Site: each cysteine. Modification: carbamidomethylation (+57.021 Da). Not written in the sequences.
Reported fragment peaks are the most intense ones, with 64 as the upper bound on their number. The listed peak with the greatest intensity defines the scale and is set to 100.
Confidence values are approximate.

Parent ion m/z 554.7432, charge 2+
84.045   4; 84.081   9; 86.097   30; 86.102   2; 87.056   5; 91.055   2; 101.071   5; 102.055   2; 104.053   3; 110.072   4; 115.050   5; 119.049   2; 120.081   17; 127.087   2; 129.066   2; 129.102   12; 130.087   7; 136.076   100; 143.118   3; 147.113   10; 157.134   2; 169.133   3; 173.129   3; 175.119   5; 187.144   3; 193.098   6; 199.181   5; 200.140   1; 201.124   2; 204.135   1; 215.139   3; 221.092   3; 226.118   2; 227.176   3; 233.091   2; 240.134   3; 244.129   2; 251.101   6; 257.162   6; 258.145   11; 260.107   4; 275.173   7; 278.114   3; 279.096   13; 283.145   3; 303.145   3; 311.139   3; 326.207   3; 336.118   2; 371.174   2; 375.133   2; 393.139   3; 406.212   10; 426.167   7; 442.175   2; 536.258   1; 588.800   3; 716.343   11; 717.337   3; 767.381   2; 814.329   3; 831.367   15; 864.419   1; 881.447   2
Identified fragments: 147.113 is y1 +K; 275.173 is y2 +Q; 406.212 is y3 +M; 716.343 is y5 +YF; 831.367 is y6 +D; 115.050 is b2 +GG; 278.114 is b3 +Y; 393.139 is b4 +D; 129.102 is y1-18; 130.087 is y1-17; 257.162 is y2-18; 258.145 is y2-17; 536.258 is y4-17; 375.133 is b4-18; 87.056 is a2; 193.098 is GY-28 internal; 221.092 is GY internal; 251.101 is YD-28 internal; 260.107 is MQ internal; 279.096 is YD internal; 283.145 is YF-28 internal; 311.139 is YF internal; 336.118 is GYD internal; 426.167 is DYF internal; 84.045 is Imm-Q-17; 84.081 is Imm-K-17; 101.071 is Imm-Q; 104.053 is Imm-M; 120.081 is Imm-F; 136.076 is Imm-Y
Candidate: GGYDYFMQK
Estimated probability: 0.99
Chemical formula: C51H69N11O15S; Mass error: +2.1 ppm; Share of listed intensity explained: 73%; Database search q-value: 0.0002; From protein: Glutamine--fructose-6-phosphate aminotransferase [isomerizing] (glmS, B0MBM7); Residues: 245-253; Species: Anaerostipes caccae; Observed mass: 1107.472 Da; Order taken from the database: Y5-F6

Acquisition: Organisms in this study: Anaerostipes caccae and Pseudoramibacter alactolyticus. Conditions of this sample: material: cells; time: mid-exponential phase. enzyme=trypsin. Spectra were recorded on Q Exactive using HCD fragmentation.